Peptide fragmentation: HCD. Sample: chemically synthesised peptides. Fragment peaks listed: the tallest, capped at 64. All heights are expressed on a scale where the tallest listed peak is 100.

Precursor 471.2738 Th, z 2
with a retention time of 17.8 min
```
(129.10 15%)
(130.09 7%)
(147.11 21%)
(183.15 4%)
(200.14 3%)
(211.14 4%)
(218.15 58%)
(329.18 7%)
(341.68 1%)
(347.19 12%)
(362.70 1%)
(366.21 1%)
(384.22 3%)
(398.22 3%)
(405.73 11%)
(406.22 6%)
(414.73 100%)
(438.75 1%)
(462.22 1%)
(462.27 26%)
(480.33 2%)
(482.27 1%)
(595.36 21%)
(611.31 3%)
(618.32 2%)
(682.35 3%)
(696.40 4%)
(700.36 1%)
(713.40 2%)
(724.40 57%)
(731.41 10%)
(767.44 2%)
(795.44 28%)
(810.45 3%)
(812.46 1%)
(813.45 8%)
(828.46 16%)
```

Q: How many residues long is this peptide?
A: A total of 8 residues.

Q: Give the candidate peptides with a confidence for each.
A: LPLRDEAK
Reliability: 99%

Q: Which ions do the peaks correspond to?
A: 147.11 = y1+, 218.15 = y2+, 347.19 = y3+, 462.22 = y4+, 618.32 = y5+, 731.41 = y6+, 366.21 = y6++, 828.46 = y7+, 414.73 = y7++, 211.14 = b2+, 480.33 = b4+, 595.36 = b5+, 724.40 = b6+, 362.70 = b6++, 795.44 = b7+, 398.22 = b7++, 129.10 = y1-H2O+, 130.09 = y1-NH3+, 200.14 = y2-H2O+, 329.18 = y3-H2O+, 713.40 = y6-H2O+, 810.45 = y7-H2O+, 405.73 = y7-H2O++, 406.22 = y7-NH3++, 183.15 = a2+, 696.40 = a6+, 767.44 = a7+, 462.27 = parent-H2O++, 482.27 = PLRD internal, 611.31 = PLRDE internal, 682.35 = PLRDEA internal

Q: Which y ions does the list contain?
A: y1, y2, y3, y4, y5, y6 and y7.

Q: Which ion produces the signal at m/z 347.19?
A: At m/z 347.19: y3+, corresponding to the last 3 residues (EAK), charge 1+.

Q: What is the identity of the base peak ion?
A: m/z 414.73 = y7++; the last 7 residues (PLRDEAK), charge 2+.